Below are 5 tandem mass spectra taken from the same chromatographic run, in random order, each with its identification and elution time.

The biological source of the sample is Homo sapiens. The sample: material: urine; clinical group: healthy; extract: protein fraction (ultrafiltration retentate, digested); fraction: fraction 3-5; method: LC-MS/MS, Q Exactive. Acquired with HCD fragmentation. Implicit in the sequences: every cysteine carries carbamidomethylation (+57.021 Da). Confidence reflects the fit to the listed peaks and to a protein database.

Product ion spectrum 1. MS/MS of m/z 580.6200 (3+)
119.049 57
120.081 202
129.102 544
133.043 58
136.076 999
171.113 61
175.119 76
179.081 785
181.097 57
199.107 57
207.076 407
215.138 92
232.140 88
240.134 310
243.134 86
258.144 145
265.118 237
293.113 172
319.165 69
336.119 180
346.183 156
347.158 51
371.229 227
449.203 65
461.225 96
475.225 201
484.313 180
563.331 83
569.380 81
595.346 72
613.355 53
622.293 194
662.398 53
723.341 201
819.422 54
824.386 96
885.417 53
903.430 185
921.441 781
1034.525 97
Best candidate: [+43.0058]-YEIEKIPTTFENGR
Estimated confidence: 90%
Ion assignments:
  120.081 imm F
  136.076 imm Y
  171.113 internal PT-CO
  175.119 y1
  179.081 a1
  181.097 internal PT-H2O
  199.107 internal PT
  207.076 b1
  215.138 internal EI-CO
  232.140 y2
  240.134 internal EK-H2O
  243.134 internal EI
  258.144 internal EK
  336.119 b2
  346.183 y3
  371.229 internal IEK
  449.203 b3
  461.225 y8++
  475.225 y4
  484.313 internal IEKI
  622.293 y5
  723.341 y6
  819.422 b6
  824.386 y7
  903.430 y8-H2O
  921.441 y8
  1034.525 y9
Recorded at 35.4 min

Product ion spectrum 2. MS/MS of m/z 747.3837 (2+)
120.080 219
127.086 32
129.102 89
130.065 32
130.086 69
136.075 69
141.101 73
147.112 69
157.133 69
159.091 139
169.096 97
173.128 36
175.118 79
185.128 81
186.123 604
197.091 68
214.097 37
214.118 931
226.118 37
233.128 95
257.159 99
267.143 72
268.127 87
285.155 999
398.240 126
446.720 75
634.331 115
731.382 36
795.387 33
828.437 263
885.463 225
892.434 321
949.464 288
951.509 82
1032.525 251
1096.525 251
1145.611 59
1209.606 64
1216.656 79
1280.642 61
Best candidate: NVAIFGPPWM[+15.9949]AFK
Estimated confidence: 99%
Ion assignments:
  120.080 imm F
  129.102 y1-H2O
  130.086 y1-NH3
  147.112 y1
  157.133 internal AI-CO
  159.091 imm W
  185.128 internal AI
  186.123 a2
  197.091 b2-NH3
  214.118 b2
  257.159 a3
  267.143 b3-H2O
  268.127 b3-NH3
  285.155 b3
  398.240 b4
  446.720 y7++
  634.331 y5-CH4SO
  731.382 y6-CH4SO
  795.387 y6
  828.437 y7-CH4SO
  885.463 y8-CH4SO
  892.434 y7
  949.464 y8
  1032.525 y9-CH4SO
  1096.525 y9
  1145.611 y10-CH4SO
  1209.606 y10
  1280.642 y11
Recorded at 45.0 min

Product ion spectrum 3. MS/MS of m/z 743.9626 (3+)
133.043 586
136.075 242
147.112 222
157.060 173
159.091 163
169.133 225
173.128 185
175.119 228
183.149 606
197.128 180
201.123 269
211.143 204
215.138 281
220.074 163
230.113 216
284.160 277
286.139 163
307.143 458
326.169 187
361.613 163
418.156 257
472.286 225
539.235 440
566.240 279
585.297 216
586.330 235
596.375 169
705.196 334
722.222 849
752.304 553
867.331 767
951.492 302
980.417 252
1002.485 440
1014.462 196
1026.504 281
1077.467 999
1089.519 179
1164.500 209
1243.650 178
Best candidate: CSCENAIACSPIDGECVCK
Estimated confidence: 99%
Ion assignments:
  133.043 a1
  147.112 y1
  183.149 internal PI-CO
  211.143 internal PI
  220.074 a2
  286.139 internal IDG
  307.143 y2
  326.169 internal PID
  539.235 y9++
  566.240 y4
  705.196 b6-NH3
  722.222 b6
  752.304 y6
  867.331 y7
  980.417 y8
  1077.467 y9
  1164.500 y10
Recorded at 25.7 min

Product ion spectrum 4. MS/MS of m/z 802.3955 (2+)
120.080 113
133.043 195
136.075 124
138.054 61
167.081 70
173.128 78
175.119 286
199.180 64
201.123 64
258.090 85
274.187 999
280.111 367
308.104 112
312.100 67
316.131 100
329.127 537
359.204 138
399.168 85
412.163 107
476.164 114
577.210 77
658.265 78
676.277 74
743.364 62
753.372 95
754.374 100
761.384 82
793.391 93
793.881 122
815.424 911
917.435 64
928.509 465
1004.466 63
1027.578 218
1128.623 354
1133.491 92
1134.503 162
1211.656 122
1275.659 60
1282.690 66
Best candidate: CPAM[+15.9949]TVLPSEIDVR
Estimated confidence: 99%
Ion assignments:
  133.043 a1
  173.128 internal TV-CO
  175.119 y1
  201.123 internal TV
  258.090 b2
  274.187 y2
  316.131 internal PAM[+15.9949]
  329.127 b3
  412.163 b4-CH4SO
  476.164 b4
  577.210 b5
  658.265 b6-H2O
  676.277 b6
  793.391 precursor-H2O++
  793.881 precursor-NH3++
  815.424 y7
  928.509 y8
  1027.578 y9
  1128.623 y10
  1211.656 y11-CH4SO
  1275.659 y11
  1282.690 y12-CH4SO
Recorded at 30.8 min

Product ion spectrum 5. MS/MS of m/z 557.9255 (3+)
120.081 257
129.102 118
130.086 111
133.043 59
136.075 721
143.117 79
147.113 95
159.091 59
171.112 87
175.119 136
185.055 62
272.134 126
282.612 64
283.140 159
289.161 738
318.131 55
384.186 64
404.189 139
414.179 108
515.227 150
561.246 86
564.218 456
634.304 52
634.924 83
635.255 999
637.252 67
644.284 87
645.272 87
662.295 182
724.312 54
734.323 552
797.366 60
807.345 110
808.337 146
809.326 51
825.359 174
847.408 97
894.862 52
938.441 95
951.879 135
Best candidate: TPANMFYIVACDNR
Estimated confidence: 99%
Ion assignments:
  120.081 imm F
  133.043 imm C(cam)
  136.075 imm Y
  171.112 a2
  175.119 y1
  272.134 y2-NH3
  282.612 y4++
  283.140 internal PAN
  289.161 y2
  318.131 y5++
  384.186 b4
  404.189 y3
  414.179 internal PANM
  515.227 b5
  561.246 internal PANMF
  564.218 y4
  634.304 a6
  635.255 y5
  644.284 b6-H2O
  645.272 b6-NH3
  662.295 b6
  724.312 internal PANMFY
  734.323 y6
  797.366 a7
  807.345 b7-H2O
  808.337 b7-NH3
  825.359 b7
  847.408 y7
  938.441 b8
Recorded at 38.0 min